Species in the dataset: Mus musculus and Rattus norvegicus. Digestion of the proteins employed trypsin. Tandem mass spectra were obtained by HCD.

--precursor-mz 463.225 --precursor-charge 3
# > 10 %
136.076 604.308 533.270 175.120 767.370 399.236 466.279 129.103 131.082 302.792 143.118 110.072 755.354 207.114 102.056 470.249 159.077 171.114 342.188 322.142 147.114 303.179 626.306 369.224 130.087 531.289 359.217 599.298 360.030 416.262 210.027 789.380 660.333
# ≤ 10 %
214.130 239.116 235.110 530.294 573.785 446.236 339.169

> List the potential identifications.
#1 RGQQEEEDLQR [99%]

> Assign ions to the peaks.
175.12 = y(1) | 399.24 = y(3)-NH3 | 102.06 = imm. E | 470.25 = b(4) | 342.19 = b(3) | 303.18 = y(2) | 531.29 = y(4) | 599.30 = b(5) | 416.26 = y(3) | 789.38 = y(6) | 660.33 = y(5) | 214.13 = b(2)

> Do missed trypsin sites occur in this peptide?
The enzyme failed to cut after R1, giving a count of 1.

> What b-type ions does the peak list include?
b2, b3, b4 and b5.

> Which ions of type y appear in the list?
y1, y2, y3, y4, y5 and y6.